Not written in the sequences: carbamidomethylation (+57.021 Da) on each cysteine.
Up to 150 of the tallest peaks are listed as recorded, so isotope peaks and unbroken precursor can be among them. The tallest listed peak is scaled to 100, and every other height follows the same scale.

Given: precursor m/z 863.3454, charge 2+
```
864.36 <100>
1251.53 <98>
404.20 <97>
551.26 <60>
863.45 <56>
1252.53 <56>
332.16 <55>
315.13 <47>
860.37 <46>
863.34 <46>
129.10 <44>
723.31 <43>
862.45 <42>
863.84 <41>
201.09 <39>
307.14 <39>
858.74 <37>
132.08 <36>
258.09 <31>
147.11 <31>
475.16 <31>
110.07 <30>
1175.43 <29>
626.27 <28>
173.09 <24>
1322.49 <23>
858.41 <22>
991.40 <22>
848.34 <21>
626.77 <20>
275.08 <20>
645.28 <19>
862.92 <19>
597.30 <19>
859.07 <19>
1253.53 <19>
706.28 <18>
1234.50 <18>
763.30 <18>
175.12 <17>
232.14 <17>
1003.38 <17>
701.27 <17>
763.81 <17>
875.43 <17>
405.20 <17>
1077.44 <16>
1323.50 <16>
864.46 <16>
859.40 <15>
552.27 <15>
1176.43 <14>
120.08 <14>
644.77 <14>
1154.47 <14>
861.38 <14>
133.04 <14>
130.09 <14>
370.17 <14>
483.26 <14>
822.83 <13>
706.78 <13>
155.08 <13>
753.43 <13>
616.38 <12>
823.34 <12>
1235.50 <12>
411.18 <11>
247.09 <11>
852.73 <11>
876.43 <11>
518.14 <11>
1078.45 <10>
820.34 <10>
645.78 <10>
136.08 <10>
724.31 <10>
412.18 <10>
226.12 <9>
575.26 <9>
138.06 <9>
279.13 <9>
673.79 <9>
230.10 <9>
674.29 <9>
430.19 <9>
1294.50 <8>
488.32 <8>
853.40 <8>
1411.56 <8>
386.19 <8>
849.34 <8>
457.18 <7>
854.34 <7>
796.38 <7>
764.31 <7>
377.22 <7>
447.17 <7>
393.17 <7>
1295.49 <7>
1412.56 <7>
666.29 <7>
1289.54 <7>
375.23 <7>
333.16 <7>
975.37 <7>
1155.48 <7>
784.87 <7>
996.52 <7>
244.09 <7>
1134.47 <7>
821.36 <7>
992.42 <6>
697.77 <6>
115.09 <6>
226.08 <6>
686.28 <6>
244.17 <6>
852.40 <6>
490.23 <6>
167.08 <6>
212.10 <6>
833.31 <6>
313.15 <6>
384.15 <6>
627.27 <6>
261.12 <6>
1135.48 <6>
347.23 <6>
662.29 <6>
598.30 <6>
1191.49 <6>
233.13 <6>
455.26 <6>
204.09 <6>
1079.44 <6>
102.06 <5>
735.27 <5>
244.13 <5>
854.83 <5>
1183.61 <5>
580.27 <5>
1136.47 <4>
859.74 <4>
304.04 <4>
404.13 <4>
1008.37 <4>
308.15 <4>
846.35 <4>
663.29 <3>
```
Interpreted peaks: y1 +K 147.11; y2 +C 307.14; y3 +P 404.20; y4 +F 551.26; y5 +D 666.29; y6 +G 723.31; y7 +H 860.37; y9 +YM 1154.47; y10 +P 1251.53; y10^2 626.27; y11 +C 1411.56; y11^2 706.28; y12^2 +N 763.30; b2 +AE 201.09; b3 +N 315.13; b4 +C 475.16; b6 +PY 735.27; b8 +MH 1003.38; b10 +GD 1175.43; b11 +F 1322.49; y1-H2O 129.10; y1-NH3 130.09; y3-H2O 386.19; y10-NH3 1234.50; y11-NH3^2 697.77; b12-H2O^2 701.27; a2 173.09; a4 447.17; a11 1294.50; parent-H2O^2 854.34; parent-NH3^2 854.83; parent^2 863.34; int. EN-H2O 226.08; int. CP-CO 230.10; int. PY-CO 233.13; int. EN 244.09; int. NC-CO 247.09; int. CP 258.09; int. PY 261.12; int. NC 275.08; int. ENC 404.13; int. HGDF 457.18; imm(E) 102.06; imm(H) 110.07; imm(F) 120.08; imm(C(cam)) 133.04; imm(Y) 136.08; y2 M+1 308.15; y3 M+1 405.20; y4 M+1 552.27; y10^2 M+1 626.77; y10^2 M+2 627.27; y11^2 M+1 706.78; y6 M+1 724.31; y12^2 M+1 763.81; y12^2 M+2 764.31; y7 M+1 861.38; parent^2 M+1 863.84; y9 M+1 1155.48; b10 M+1 1176.43; y10-NH3 M+1 1235.50; y10 M+1 1252.53; y10 M+2 1253.53; a11 M+1 1295.49; b11 M+1 1323.50; y11 M+1 1412.56
Putative peptide: AENCPYMHGDFPCK
Confidence: very high
Chemical formula: C73H104N20O23S3
Taxon: Homo sapiens
Observed mass: 1724.676 Da
Residues whose order the peaks leave open: A1-E2

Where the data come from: Organism: Homo sapiens. Conditions of this sample: material: bladder tissue; method: LC-MS/MS, Q Exactive HF. The proteins underwent trypsin digestion. Frag. method: HCD.